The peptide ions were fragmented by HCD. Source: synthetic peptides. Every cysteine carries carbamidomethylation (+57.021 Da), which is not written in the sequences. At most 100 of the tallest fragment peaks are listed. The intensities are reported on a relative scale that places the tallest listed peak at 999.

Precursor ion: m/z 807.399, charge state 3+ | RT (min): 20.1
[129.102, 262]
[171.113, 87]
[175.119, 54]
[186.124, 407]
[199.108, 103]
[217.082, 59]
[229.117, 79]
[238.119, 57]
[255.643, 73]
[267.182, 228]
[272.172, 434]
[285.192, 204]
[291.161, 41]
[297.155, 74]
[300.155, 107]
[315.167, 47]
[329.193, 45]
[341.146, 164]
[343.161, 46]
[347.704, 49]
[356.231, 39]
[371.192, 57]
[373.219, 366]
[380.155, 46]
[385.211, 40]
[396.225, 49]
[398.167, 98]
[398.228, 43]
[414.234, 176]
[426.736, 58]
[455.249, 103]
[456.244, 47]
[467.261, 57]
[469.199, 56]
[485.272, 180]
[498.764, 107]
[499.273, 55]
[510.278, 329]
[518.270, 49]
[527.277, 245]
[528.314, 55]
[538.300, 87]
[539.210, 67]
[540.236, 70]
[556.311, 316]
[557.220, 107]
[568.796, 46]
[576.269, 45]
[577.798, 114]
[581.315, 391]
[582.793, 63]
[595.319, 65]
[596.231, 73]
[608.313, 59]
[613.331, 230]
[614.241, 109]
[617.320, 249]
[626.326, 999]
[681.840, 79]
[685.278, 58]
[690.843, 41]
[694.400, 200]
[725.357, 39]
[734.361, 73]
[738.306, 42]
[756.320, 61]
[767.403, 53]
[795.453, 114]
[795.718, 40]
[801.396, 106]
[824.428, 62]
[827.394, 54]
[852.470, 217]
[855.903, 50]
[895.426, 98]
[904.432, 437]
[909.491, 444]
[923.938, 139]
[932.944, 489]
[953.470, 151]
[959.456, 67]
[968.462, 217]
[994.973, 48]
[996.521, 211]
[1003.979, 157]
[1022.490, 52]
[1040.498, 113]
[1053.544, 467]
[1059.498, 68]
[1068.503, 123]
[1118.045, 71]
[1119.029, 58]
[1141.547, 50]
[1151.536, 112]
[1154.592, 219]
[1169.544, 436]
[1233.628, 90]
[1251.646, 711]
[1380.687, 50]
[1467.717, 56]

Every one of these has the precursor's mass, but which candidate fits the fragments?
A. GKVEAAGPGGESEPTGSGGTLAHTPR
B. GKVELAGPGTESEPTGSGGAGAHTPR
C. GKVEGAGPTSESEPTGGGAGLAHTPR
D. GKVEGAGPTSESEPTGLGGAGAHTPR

Selected: A, GKVEAAGPGGESEPTGSGGTLAHTPR. Looking at matched b and y ions, we get 46 for A, 13 for B, 16 for C and 14 for D.

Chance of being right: 99%
Marked peaks: 626.326 (y13^2), 1251.646 (y13), 932.944 (y20^2), 1053.544 (y11), 909.491 (y9), 904.432 (y19^2), 1169.544 (b13), 272.172 (y2), 186.124 (b2), 581.315 (y5), 373.219 (y3), 510.278 (y4), 556.311 (b6), 617.320 (y13-H2O^2), 527.277 (y11^2), 613.331 (b7), 267.182 (b3-H2O), 1154.592 (y12), 968.462 (y21^2), 852.470 (y8), 996.521 (y10), 285.192 (b3), 694.400 (y6), 485.272 (b5), 414.234 (b4), 341.146 (int. PGGE), 1003.979 (y22^2), 953.470 (b11), 923.938 (y20-H2O^2), 1068.503 (y23^2), 795.453 (y7), 577.798 (y12^2), 1040.498 (b12), 1151.536 (b13-H2O), 557.220 (int. PGGESE), 498.764 (y10^2), 300.155 (int. VEA), 801.396 (p-H2O^3), 199.108 (b4-NH3^2), 455.249 (y9^2), 895.426 (y19-H2O^2), 1233.628 (y13-H2O), 538.300 (b6-H2O), 229.117 (int. VE), 681.840 (y14-H2O^2), 297.155 (int. AAGP), 734.361 (y15^2), 255.643 (y4^2), 1118.045 (y24^2), 1059.498 (y23-H2O^2), 959.456 (y21-H2O^2), 595.319 (b7-H2O), 824.428 (b10), 217.082 (int. ES), 426.736 (y8^2), 467.261 (b5-H2O), 371.192 (int. VEAA), 1467.717 (y15), 528.314 (a6), 175.119 (y1), 827.394 (y17^2), 767.403 (b9), 1022.490 (b12-H2O), 855.903 (y18^2), 1380.687 (y14), 1141.547 (a13), 347.704 (y6^2), 518.270 (y11-H2O^2), 396.225 (b4-H2O), 994.973 (y22-H2O^2), 343.161 (int. PTGS), 568.796 (y12-H2O^2), 576.269 (b13-H2O^2), 398.228 (y7^2), 291.161 (y5^2), 690.843 (y14^2), 725.357 (y15-H2O^2)